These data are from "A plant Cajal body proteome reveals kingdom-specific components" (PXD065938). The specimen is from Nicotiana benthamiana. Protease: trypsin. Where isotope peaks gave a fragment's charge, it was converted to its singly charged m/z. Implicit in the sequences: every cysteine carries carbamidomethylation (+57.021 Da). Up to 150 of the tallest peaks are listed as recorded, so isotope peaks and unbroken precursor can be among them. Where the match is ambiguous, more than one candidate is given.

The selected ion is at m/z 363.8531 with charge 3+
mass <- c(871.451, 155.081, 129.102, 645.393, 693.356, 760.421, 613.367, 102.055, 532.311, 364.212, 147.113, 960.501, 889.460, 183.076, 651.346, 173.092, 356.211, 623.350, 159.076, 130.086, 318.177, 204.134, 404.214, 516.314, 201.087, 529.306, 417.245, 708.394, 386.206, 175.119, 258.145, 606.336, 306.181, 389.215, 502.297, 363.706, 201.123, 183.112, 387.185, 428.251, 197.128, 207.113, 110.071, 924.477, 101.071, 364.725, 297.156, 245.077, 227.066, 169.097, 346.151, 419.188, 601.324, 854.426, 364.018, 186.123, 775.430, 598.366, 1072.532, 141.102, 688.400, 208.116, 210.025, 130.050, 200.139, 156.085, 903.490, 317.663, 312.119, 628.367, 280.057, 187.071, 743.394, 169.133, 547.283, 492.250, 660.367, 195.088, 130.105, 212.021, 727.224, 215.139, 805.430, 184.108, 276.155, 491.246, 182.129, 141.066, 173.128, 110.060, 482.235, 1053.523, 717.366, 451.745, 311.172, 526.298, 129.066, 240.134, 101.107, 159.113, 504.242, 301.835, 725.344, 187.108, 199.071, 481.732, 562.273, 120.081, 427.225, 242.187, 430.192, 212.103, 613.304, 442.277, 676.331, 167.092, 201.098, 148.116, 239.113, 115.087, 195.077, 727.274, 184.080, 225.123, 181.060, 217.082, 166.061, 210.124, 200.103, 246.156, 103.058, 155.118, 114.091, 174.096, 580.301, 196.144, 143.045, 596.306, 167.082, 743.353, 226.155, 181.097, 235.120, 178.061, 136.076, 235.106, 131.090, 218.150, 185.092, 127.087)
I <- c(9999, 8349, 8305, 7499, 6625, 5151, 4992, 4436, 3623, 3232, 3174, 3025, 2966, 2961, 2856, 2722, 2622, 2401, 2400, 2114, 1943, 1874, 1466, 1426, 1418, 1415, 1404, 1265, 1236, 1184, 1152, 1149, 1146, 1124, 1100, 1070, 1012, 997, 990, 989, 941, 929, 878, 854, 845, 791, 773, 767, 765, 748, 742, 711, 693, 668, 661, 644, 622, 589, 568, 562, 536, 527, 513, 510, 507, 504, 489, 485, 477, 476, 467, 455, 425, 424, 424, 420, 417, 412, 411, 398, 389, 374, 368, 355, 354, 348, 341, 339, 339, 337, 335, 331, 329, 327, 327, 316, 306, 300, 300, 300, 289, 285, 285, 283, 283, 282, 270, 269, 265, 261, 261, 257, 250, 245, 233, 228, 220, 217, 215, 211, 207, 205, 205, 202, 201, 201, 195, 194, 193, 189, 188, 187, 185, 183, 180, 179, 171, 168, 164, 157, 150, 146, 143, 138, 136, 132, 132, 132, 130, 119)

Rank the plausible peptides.
EAEDLKQEK, probability 0.99

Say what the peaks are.
- immonium Q, 101.071
- immonium K, 101.107
- a1, 102.055
- a1 isotope, 103.058
- y1-H2O, 129.102
- y1-NH3, 130.086
- y1-H2O isotope, 130.105
- y1-NH3 isotope, 131.090
- y1, 147.113
- y1 isotope, 148.116
- a2, 173.092
- a2 isotope, 174.096
- b2-H2O, 183.076
- b2-H2O isotope, 184.080
- b2, 201.087
- y2-H2O, 258.145
- y2, 276.155
- b3-H2O, 312.119
- y3-H2O, 386.206
- y3-NH3, 387.185
- y3, 404.214
- y4, 532.311
- y5-NH3, 628.367
- y5, 645.393
- y6-NH3, 743.394
- y6, 760.421
- y7-H2O, 871.451
- y7, 889.460
- y8, 960.501

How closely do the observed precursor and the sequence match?
The calculated m/z comes out at 363.8523, for an error of +2.3 ppm.

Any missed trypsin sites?
1, located after K6.

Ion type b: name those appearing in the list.
b2.

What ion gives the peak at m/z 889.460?
m/z 889.460, ion y7, the last 7 residues (EDLKQEK), charge 1+.